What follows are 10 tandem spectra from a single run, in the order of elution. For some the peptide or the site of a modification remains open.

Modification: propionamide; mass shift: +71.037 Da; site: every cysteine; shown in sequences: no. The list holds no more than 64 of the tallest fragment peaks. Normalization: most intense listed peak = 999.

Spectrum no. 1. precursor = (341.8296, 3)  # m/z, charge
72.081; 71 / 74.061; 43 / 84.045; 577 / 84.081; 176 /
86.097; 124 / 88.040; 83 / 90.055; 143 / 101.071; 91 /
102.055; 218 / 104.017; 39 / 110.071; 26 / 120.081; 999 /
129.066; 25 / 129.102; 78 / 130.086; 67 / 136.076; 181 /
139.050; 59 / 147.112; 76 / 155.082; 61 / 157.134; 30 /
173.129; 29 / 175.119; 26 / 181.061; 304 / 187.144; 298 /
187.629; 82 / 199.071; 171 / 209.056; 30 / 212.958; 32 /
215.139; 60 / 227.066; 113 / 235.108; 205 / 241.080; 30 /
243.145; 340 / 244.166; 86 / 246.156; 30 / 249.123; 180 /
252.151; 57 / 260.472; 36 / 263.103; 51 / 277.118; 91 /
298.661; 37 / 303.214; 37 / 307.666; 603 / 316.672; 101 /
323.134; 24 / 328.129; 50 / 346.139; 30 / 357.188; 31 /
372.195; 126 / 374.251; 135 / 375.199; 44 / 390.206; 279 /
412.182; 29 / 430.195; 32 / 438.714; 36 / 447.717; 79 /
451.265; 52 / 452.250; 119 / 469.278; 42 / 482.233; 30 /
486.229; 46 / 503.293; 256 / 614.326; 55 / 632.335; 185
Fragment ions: y1 (147.112) | y1^2 (74.061) | y2 (303.214) | y3 (374.251) | y3^2 (187.629) | y4 (503.293) | y4^2 (252.151) | y5 (632.335) | y5^2 (316.672) | y6^2 (390.206) | y6^3 (260.472) | y7^2 (447.717) | y1-H2O (129.102) | y1-NH3 (130.086) | y4-H2O^2 (243.145) | y5-H2O (614.326) | y5-H2O^2 (307.666) | y7-H2O^2 (438.714) | b2-H2O (227.066) | a1 (102.055) | int DF-CO (235.108) | int FE-CO (249.123) | int DF (263.103) | int FE (277.118) | int EAR (357.188) | int EEAR (486.229) | Imm-E-H2O (84.045) | Imm-K-NH3 (84.081) | Imm-D (88.040) | Imm-F (120.081)
Candidate peptides: {"EDFEEARK": "high, 99%"}

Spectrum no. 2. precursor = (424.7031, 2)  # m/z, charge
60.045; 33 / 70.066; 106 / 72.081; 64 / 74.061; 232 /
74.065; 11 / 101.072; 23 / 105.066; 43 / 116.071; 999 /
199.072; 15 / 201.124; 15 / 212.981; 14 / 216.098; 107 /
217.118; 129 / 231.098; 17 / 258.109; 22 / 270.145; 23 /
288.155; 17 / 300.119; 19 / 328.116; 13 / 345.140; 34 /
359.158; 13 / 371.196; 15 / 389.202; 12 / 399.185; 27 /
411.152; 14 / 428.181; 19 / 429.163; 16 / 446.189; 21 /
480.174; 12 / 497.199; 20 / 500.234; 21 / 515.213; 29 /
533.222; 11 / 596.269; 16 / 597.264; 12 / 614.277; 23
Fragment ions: y1 (116.071) | y2 (217.118) | b2 (216.098) | b3 (345.140) | b4 (446.189) | b5 (533.222) | b2-NH3 (199.072) | b3-NH3 (328.116) | b4-H2O (428.181) | b4-NH3 (429.163) | b5-H2O (515.213) | b6-H2O (614.277) | a1 (60.045) | int VT (201.124) | int ET (231.098) | int QE (258.109) | int TSV-H2O (270.145) | int TSV (288.155) | int QET (359.158) | int TSVT (389.202) | Imm-P (70.066) | Imm-V (72.081) | Imm-T (74.061) | Imm-Q (101.072)
Candidate peptides: {"SQETSVTP": "high, 99%"}

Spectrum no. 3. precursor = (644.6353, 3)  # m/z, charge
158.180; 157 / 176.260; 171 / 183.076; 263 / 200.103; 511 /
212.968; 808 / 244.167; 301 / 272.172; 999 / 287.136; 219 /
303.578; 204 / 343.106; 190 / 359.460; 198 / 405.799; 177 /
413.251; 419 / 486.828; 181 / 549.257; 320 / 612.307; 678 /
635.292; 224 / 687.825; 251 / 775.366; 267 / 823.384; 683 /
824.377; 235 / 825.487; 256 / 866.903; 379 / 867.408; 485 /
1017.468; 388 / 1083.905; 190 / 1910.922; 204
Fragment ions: y2 (272.172) | y7 (825.487) | y7^2 (413.251) | y14^2 (823.384) | y14^3 (549.257) | y15^2 (866.903) | b2 (200.103) | b3 (287.136) | b2-NH3 (183.076) | y15^2 M+1 (867.408)
Candidate peptides: {"AQSPCFGDDDPAKKEPR": "fairly high, 90%"}

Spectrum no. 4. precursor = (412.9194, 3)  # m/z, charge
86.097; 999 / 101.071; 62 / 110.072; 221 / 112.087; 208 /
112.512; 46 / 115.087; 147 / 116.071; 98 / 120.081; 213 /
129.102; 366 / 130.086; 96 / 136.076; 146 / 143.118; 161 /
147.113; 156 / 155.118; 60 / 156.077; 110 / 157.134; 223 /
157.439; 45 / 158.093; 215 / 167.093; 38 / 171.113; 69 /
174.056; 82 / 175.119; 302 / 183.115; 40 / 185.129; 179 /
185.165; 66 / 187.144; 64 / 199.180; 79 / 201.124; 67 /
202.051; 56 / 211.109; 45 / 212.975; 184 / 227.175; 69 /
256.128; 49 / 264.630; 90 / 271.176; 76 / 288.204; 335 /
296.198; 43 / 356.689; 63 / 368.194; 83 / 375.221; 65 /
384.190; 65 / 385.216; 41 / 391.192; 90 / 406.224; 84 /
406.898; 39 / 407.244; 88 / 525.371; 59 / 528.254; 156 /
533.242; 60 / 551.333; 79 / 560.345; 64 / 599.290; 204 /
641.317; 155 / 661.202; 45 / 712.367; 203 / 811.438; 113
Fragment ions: y1 (175.119) | y3 (391.192) | y4 (528.254) | y4^2 (264.630) | y5 (599.290) | y6 (712.367) | y6^2 (356.689) | y7 (811.438) | y7^2 (406.224) | b5 (525.371) | y1-NH3 (158.093) | b2-NH3 (183.115) | b3-NH3 (296.198) | precursor-NH3^3 (407.244) | int AL-CO (157.134) | int AL (185.129) | int LI-CO (199.180) | int LI (227.175) | Imm-L/I (86.097) | Imm-H (110.072) | Imm-R-NH3 (112.087)
Candidate peptides: {"KALIVLAHSER": "high, 99%"}

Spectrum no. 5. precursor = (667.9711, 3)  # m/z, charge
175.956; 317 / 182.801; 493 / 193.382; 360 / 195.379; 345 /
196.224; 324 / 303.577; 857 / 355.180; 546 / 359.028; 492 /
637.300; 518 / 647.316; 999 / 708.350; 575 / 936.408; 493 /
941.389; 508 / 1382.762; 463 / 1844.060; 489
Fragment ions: y6 (647.316) | y9 (936.408) | b6 (637.300) | b7 (708.350)
Candidate peptides: {"AHAPM(ox)IAVGSDDSSPNAM(ox)AK": "low, 60%"}

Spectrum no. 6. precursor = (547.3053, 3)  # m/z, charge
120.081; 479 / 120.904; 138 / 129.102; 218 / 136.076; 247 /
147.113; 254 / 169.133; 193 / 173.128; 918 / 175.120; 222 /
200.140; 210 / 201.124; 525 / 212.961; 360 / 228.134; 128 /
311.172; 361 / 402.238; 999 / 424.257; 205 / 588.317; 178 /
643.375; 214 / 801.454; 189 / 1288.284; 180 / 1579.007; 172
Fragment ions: y1 (147.113) | y4 (402.238) | y7 (643.375) | y9 (801.454) | b2 (201.124) | y1-H2O (129.102) | y2-H2O (200.140) | a2 (173.128) | int NL (228.134) | int PVN (311.172) | int IPVN (424.257)
Candidate peptides: {"SIPVNLSQASGAIPSAK": "fairly high, 90%"}

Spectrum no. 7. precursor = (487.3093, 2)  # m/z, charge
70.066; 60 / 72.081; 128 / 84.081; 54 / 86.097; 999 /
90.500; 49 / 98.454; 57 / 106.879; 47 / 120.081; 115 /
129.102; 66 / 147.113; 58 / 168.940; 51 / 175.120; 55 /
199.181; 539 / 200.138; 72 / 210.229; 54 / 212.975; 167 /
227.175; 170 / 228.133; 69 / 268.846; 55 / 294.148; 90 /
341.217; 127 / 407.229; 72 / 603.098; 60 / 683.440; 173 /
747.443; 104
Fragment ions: y1 (147.113) | y2 (294.148) | y3 (407.229) | y6 (747.443) | b2 (227.175) | b3 (341.217) | y1-H2O (129.102) | y6-CH4SO (683.440) | a2 (199.181) | int IN-CO (200.138) | int IN (228.133) | Imm-K-NH3 (84.081) | Imm-L/I (86.097)
Candidate peptides: {"LINLLLM(ox)K": "high, 99%"}

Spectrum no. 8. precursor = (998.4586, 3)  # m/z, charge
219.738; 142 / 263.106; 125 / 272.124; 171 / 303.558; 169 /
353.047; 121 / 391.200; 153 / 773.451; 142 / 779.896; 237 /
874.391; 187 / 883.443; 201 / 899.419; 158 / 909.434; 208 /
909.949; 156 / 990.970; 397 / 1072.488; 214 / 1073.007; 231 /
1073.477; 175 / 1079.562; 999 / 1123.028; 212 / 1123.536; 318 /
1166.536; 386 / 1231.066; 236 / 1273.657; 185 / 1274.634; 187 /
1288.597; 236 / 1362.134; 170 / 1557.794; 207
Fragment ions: y7 (883.443) | y9 (1079.562) | y11 (1273.657) | y14 (1557.794) | y16^2 (909.434) | y17^2 (990.970) | y19^2 (1123.028) | y20^2 (1166.536) | y21^2 (1231.066) | b3 (272.124) | y19^2 M+1 (1123.536)
Candidate peptides: {"VGDFNESTYYMEGNLGHPVFQTQFGR": "fairly high, 90%"}

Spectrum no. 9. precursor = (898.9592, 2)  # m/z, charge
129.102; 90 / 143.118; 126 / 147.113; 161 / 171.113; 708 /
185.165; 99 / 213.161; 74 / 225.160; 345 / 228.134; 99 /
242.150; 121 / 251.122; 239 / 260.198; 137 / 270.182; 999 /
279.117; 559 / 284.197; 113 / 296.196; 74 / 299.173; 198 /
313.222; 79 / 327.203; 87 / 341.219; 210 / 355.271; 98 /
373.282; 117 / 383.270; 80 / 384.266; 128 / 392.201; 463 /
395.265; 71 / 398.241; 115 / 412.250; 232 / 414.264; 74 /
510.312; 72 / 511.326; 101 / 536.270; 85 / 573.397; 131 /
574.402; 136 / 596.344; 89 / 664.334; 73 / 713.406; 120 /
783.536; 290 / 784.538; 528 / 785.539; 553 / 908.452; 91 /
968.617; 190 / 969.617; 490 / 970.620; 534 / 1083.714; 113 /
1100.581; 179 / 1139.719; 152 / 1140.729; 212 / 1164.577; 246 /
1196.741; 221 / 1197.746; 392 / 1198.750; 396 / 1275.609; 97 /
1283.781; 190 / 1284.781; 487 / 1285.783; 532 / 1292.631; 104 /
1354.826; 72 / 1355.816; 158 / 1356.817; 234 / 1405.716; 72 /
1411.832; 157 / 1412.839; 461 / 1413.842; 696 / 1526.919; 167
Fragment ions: y1 (147.113) | y4 (536.270) | y5 (664.334) | y7 (908.452) | y10 (1164.577) | y11 (1292.631) | y12 (1405.716) | b2 (279.117) | b3 (392.201) | y1-H2O (129.102) | y10-CH4SO (1100.581) | y11-NH3 (1275.609) | a2 (251.122)
Candidate peptides: {"MFLLQGAQMLQM(ox)LEK": "fairly high, 90%"}

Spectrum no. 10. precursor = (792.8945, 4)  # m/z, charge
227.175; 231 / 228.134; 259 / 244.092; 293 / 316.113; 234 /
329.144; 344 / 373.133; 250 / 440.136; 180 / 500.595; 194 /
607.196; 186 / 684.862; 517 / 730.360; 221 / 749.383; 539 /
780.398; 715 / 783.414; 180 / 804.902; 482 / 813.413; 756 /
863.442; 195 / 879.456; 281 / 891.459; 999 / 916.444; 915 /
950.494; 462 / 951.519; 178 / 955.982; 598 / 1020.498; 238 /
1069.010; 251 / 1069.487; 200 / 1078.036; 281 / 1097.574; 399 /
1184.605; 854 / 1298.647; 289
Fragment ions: y6 (780.398) | y7 (879.456) | y8 (950.494) | y9 (1097.574) | y10 (1184.605) | y12^2 (684.862) | y13^2 (749.383) | y14^2 (813.413) | y16^2 (891.459) | y17^2 (955.982) | y18^2 (1020.498) | b2 (227.175) | b9 (916.444) | y14-NH3^2 (804.902) | y19-NH3^2 (1069.010) | b8-H2O (783.414) | int VQ (228.134) | int NE (244.092) | int EAD (316.113) | int DVN (329.144) | int NEE (373.133)
Candidate peptides: {"LLGGLM(ox)EADVNEEGVQEALSFAVSEFNKR": "fairly high, 90%"}

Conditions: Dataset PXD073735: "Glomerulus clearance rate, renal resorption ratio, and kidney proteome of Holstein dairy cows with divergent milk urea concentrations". Taxon: Bos taurus. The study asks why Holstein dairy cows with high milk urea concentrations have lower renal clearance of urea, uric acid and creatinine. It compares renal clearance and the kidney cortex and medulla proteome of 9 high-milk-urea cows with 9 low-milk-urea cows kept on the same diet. Conditions of this sample: strain: German Holstein; material: kidney cortex and medulla; medium: total mixed ration, 15% crude protein. Cleaved with trypsin. Spectra from Q Exactive HF.